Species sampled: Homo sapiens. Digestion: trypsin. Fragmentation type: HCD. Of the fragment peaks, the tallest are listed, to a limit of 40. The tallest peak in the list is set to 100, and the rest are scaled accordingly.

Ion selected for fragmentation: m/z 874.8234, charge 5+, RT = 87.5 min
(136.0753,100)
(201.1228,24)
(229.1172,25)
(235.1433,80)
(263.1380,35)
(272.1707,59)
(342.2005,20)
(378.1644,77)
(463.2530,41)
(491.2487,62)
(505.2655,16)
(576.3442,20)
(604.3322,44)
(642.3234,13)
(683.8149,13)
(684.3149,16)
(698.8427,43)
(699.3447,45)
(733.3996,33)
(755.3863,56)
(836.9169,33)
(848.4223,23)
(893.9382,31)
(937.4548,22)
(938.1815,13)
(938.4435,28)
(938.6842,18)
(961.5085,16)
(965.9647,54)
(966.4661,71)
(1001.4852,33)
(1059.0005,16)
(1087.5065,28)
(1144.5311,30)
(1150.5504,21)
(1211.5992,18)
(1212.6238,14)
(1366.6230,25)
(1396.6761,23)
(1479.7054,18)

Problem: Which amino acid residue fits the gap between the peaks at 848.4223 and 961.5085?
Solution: The two peaks differ by 113.0862; this matches leucine or isoleucine (L/I), residue mass 113.0841.

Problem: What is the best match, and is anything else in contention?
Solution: YVDILPYDYNRVELSEINGDAGSNYINASYIDGFKEPR
Certainty: confident
Lower-ranked matches: none found

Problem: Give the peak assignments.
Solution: 136.0753 [imm. Y] | 235.1433 [a2+] | 378.1644 [b3+] | 966.4661 [y17++ isotope] | 491.2487 [b4+] | 272.1707 [y2+] | 755.3863 [y13++] | 965.9647 [y17++] | 699.3447 [y12++ isotope] | 604.3322 [b5+] | 698.8427 [y12++] | 463.2530 [a4+] | 263.1380 [b2+] | 836.9169 [y14++] | 733.3996 [y6+] | 1001.4852 [y18++] | 893.9382 [y15++] | 1144.5311 [y21++] | 1087.5065 [y20++] | 229.1172 [int. DI] | 201.1228 [int. LS] | 848.4223 [y7+] | 1396.6761 [y12+] | 937.4548 [y16++] | 342.2005 [int. DIL] | 1211.5992 [y10+] | 1479.7054 [y27++] | 961.5085 [y8+] | 1059.0005 [y19++]

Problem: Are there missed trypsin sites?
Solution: 2 left uncut: after R11 and K35.

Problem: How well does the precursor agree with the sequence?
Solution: The theoretical value, m/z 874.8236, yields a relative error of -0.2 ppm.

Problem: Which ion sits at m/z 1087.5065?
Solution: Ion: y20++. m/z: 1087.5065. Corresponds to the last 20 residues (GDAGSNYINASYIDGFKEPR), charge 2+.

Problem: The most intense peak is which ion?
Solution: It is imm. Y at m/z 136.0753: the immonium ion of tyrosine.